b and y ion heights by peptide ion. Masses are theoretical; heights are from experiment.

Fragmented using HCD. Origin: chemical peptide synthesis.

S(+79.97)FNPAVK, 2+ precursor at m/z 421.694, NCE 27
414.271	100 y4
528.314	66 y5
147.113	16 y1
675.382	15 y6
246.181	12 y2
317.218	6 y3
264.661	3 y5²⁺
315.074	3 b2

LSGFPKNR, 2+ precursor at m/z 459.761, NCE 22
514.310	100 y4
403.219	79 y7²⁺
359.703	50 y6²⁺
718.399	35 y6
201.123	18 b2
805.432	17 y7
405.213	14 b4
258.145	11 b3
257.658	8 y4²⁺
175.119	7 y1
331.193	6 y5²⁺
661.378	6 y5
417.257	3 y3
289.162	2 y2
744.404	2 b7

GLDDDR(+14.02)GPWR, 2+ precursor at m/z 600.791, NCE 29
400.712	100 y6²⁺
343.198	87 y5²⁺
458.225	65 y7²⁺
175.119	22 y1
1026.464	20 b9
515.273	19 y4
515.739	15 y8²⁺
171.113	6 b2
686.310	5 b6
286.140	2 b3
513.736	2 b9²⁺
743.332	2 b7
401.167	1 b4
572.281	1 y9²⁺

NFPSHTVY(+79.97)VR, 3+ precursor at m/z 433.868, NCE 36
717.333	100 y5
616.285	40 y4
175.119	34 y1
517.217	31 y3
427.700	21 y6²⁺
471.216	19 y7²⁺
854.392	14 y6
519.742	12 y8²⁺
941.424	10 y7
274.187	5 y2

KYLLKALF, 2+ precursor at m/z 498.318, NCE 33
166.086	100 y1
478.302	79 y4
518.334	63 b4
704.471	63 y6
591.386	54 y5
717.466	50 b6
867.534	50 y7
279.170	42 y2
646.429	33 b5
292.166	29 b2
405.250	29 b3
415.779	29 b7²⁺
830.550	21 b7
359.237	12 b6²⁺